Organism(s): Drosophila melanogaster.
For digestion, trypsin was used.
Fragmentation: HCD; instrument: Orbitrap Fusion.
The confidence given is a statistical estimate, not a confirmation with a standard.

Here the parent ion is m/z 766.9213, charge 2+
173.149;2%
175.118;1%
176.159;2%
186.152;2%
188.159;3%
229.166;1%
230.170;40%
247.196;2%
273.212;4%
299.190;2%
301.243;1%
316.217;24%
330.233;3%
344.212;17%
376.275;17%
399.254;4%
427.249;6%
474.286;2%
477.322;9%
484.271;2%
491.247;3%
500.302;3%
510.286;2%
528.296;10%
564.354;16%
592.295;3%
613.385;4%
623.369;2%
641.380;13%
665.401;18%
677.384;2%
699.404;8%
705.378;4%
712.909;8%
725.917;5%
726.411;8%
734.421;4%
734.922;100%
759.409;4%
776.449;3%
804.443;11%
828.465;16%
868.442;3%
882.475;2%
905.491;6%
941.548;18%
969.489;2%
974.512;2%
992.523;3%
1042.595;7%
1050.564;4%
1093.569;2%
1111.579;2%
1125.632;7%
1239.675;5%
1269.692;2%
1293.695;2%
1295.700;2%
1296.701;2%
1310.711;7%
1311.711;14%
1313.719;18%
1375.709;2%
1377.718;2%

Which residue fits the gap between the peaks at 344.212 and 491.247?
The match is methionine (M) with oxidation: gap 147.035, residue mass 147.035.

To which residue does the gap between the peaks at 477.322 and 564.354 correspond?
The observed gap, 87.032, agrees with the residue mass of serine (S), 87.032.

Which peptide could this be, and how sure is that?
[TMT6plex]-NM[Oxidation]TLYTSTK[TMT6plex]
Confidence: very strong

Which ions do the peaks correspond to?
734.92 -> parent-CH4SO^2, 230.17 -> cleaved tag, 316.22 -> a1, 665.40 -> y4, 941.55 -> y6, 344.21 -> b1, 376.28 -> y1, 564.35 -> y3, 828.47 -> y5, 641.38 -> b4-CH4SO, 804.44 -> b5-CH4SO, 528.30 -> b3-CH4SO, 477.32 -> y2, 1042.60 -> y7, 1125.63 -> y8-CH4SO, 427.25 -> b2-CH4SO, 905.49 -> b6-CH4SO, 705.38 -> b4, 592.30 -> b3, 992.52 -> b7-CH4SO, 868.44 -> b5, 491.25 -> b2, 1093.57 -> b8-CH4SO, 969.49 -> b6, 677.38 -> a4

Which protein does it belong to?
LD15586p (l(2)k09913, Q7K274), residues 119 to 127.

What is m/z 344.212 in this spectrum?
The peak at m/z 344.212 is b1: the first residue (N), charge 1+.